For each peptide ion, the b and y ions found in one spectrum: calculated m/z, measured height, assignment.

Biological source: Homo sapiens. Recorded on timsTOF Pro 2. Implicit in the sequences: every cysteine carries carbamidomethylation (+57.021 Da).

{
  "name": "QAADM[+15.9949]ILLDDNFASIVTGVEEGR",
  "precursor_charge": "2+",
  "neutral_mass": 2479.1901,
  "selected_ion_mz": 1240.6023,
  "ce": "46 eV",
  "peaks": {"361.183": [542, "y3"], "386.167": [831, "b4"], "490.226": [729, "y4"], "646.315": [610, "y6"], "747.363": [627, "y7"], "759.371": [780, "b7"], "846.432": [475, "y8"], "1117.585": [1000, "y11"], "1608.750": [407, "y15"]}
}

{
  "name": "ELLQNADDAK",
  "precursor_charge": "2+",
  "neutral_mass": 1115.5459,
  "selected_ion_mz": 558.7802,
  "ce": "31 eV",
  "peaks": {"218.150": [435, "y2"], "243.134": [155, "b2"], "356.218": [559, "b3"], "448.204": [379, "y4"], "519.241": [615, "y5"], "598.320": [143, "b5"], "633.284": [1000, "y6"], "761.342": [590, "y7"], "874.427": [689, "y8"], "987.511": [397, "y9"]}
}

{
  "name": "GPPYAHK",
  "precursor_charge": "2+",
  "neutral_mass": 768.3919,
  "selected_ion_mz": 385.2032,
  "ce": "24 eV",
  "peaks": {"284.172": [138, "y2"], "355.209": [181, "y3"], "518.272": [98, "y4"], "615.325": [1000, "y5"], "623.294": [221, "b6"]}
}

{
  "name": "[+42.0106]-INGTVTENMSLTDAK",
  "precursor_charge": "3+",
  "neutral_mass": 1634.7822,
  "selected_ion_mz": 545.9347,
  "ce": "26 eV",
  "peaks": {"440.216": [915, "y8^2+"], "527.282": [792, "b5"], "555.261": [528, "y10^2+"], "757.373": [481, "b7"], "765.381": [660, "y7"], "871.416": [642, "b8"], "879.424": [1000, "y8"], "1008.467": [594, "y9"]}
}

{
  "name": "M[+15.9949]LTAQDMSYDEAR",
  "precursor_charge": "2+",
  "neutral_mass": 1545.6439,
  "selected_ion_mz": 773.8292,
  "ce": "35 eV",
  "peaks": {"246.156": [523, "y2"], "261.127": [698, "b2"], "362.174": [1000, "b3"], "375.199": [711, "y3"], "433.212": [349, "b4"], "490.226": [255, "y4"], "561.270": [510, "b5"], "653.289": [611, "y5"], "676.297": [463, "b6"], "740.321": [799, "y6"], "807.338": [315, "b7"], "871.361": [953, "y7"], "894.370": [604, "b8"], "986.388": [342, "y8"], "1114.447": [369, "y9"], "1185.484": [342, "y10"], "1286.532": [255, "y11"], "1399.616": [81, "y12"]}
}

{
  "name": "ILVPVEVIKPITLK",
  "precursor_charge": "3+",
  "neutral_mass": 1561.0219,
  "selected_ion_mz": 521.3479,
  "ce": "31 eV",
  "peaks": {"227.175": [617, "b2"], "260.197": [988, "y2"], "474.329": [531, "y4"], "571.381": [1000, "y5"], "618.900": [506, "y11^2+"], "668.434": [1000, "y12^2+"], "699.476": [642, "y6"], "812.560": [333, "y7"], "911.629": [593, "y8"], "1040.671": [802, "y9"], "1139.740": [617, "y10"]}
}